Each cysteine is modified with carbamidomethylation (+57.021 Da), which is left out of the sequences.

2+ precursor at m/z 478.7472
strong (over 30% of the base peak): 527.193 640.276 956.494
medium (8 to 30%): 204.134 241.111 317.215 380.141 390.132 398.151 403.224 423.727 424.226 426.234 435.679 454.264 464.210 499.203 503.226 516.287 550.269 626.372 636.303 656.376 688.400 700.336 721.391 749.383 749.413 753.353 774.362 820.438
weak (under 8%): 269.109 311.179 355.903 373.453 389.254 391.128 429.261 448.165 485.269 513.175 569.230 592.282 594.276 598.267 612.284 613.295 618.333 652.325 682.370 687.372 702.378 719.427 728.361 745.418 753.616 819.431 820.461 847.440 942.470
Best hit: HMEELIGK
P(correct): 99%
Other contenders: -
Modified residues: none
Precursor mass error: +0.2 ppm
Intensity explained: 53%
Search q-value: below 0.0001
Protein match: Cell envelope integrity protein EipB (eipB, Q2YRJ0)
Protein positions: 157-164
Species: Brucella abortus
Peaks accounted for: y_2 at 204.134 | a_2 at 241.111 | b_2 at 269.109 | y_3 at 317.215 | b_3-18 at 380.141 | internal MEE at 390.132 | b_3 at 398.151 | b_4 at 527.193 | a_5 at 612.284 | b_5 at 640.276 | y_6 at 688.400 | b_6 at 753.353 | y_7 at 819.431 | p at 956.494

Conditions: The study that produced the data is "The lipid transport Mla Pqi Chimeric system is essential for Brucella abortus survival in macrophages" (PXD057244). This sample is of Brucella abortus origin. Conditions of this sample: material: cell lysate; extract: Strep-tag affinity pull-down of MpcA (MagStrep XT beads). The proteins had been digested by trypsin. The experiment used timsTOF Pro as its mass spectrometer.